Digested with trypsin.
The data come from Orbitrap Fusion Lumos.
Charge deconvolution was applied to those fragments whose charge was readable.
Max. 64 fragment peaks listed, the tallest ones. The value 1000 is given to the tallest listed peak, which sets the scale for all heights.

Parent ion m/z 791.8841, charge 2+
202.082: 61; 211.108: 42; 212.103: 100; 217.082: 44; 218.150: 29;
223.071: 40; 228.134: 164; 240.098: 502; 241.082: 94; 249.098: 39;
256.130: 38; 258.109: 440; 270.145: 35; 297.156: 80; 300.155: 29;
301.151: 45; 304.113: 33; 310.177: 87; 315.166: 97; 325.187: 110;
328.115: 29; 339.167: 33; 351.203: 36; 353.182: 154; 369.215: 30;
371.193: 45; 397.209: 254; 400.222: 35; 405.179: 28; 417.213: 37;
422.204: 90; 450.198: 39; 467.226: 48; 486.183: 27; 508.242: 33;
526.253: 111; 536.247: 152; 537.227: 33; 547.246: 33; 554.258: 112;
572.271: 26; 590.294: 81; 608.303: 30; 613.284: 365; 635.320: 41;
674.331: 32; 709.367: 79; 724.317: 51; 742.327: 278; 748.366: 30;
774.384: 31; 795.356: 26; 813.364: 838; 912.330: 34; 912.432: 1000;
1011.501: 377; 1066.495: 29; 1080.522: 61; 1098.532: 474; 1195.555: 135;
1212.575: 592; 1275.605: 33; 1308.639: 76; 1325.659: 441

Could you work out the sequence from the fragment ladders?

In neutral form, the 2+ precursor at m/z 791.8841 has a mass of 1581.754 Da.

Take water plus a proton (19.018) as the start and read the y series from the C-terminus:
y2 310.177: +291.159 = possibly K + Y (order not shown)
y3 397.209: +87.032 = S
y4 526.253: +129.044 = E
y5 613.284: +87.031 = S
y6 742.327: +129.043 = E
y7 813.364: +71.037 = A
y8 912.432: +99.068 = V
y9 1011.501: +99.069 = V
y10 1098.532: +87.031 = S
y11 1212.575: +114.043 = N
y12 1325.659: +113.084 = L/I
Delta mass, final y ion to intact peptide (MH+): 257.10 = possibly A + W, or E + Q (order not shown)

b ions in order from the N-terminus, measured from a proton (1.007):
b2 258.109: +257.102 = possibly A + W, or E + Q (order not shown)
b3 371.193: +113.084 = L/I
b5 572.271: +201.078 = possibly N + S (order not shown)

Partial sequence: <gap 257.102>LNSVVAESES<gap 291.159>. Read L as L or I.

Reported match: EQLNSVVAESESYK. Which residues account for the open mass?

The gap of 257.102 is EQ, calculated 257.101.
The gap of 291.159 is YK, calculated 291.158.
Its calculated mass is 1581.752 Da, and the precursor gives 1581.754.

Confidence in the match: confident
Peak assignments: {"310.177": "y2 +YK", "397.209": "y3 +S", "526.253": "y4 +E", "613.284": "y5 +S", "742.327": "y6 +E", "813.364": "y7 +A", "912.432": "y8 +V", "1011.501": "y9 +V", "1098.532": "y10 +S", "1212.575": "y11 +N", "1325.659": "y12 +L", "258.109": "b2 +EQ", "371.193": "b3 +L", "572.271": "b5 +NS", "508.242": "y4-H2O", "724.317": "y6-H2O", "795.356": "y7-H2O", "1080.522": "y10-H2O", "1195.555": "y11-NH3", "1308.639": "y12-NH3", "240.098": "b2-H2O", "241.082": "b2-NH3", "353.182": "b3-H2O", "467.226": "b4-H2O", "554.258": "b5-H2O", "202.082": "NS internal", "217.082": "ES internal", "228.134": "LN internal", "297.156": "LNS-H2O internal", "300.155": "VAE internal", "301.151": "NSV internal", "304.113": "SES internal", "315.166": "LNS internal", "400.222": "NSVV internal"}